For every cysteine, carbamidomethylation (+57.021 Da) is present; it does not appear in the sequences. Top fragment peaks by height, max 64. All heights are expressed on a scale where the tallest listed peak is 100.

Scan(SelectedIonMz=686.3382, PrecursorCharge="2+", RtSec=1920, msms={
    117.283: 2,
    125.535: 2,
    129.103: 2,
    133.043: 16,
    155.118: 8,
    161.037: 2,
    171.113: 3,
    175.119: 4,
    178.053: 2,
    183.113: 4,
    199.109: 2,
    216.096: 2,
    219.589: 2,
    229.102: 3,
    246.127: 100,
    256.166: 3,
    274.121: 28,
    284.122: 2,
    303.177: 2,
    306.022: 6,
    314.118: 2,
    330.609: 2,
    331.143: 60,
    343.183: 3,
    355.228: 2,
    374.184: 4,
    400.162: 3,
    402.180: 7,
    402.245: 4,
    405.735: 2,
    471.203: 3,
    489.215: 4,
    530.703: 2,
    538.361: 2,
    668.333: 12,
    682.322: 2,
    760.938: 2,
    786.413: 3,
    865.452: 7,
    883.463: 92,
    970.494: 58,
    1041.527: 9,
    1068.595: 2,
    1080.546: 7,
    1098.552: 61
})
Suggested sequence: CLGASPTPGEVQR (99%)
Mods: only the fixed ones; Formula: C56H94N18O20S; Intensity explained: 90%; Bond coverage: 9 of 12; Taxon: Homo sapiens; Measured neutral mass: 1370.662 Da
Fragment ions:
mz,ion
133.04,a1
171.11,int(LG)
175.12,y1
199.11,int(PT)
216.10,int(GAS)
246.13,a2
274.12,b2
284.12,int(PGE)
303.18,y2
331.14,b3
343.18,y6²⁺
374.18,a4
402.18,b4
402.25,y3
471.20,b5-H2O
489.22,b5
668.33,y6-NH3
786.41,y7
865.45,y8-H2O
883.46,y8
970.49,y9
1041.53,y10
1080.55,y11-H2O
1098.55,y11

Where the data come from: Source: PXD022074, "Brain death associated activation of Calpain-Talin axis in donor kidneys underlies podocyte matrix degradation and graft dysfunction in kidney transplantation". In terms of species, the sample is from Homo sapiens. Experimental condition: run type: fraction series; material: kidney cortex biopsy, pooled; fraction: gel slice 22. Proteins were proteolysed with trypsin. Instrument of acquisition: Q Exactive HF.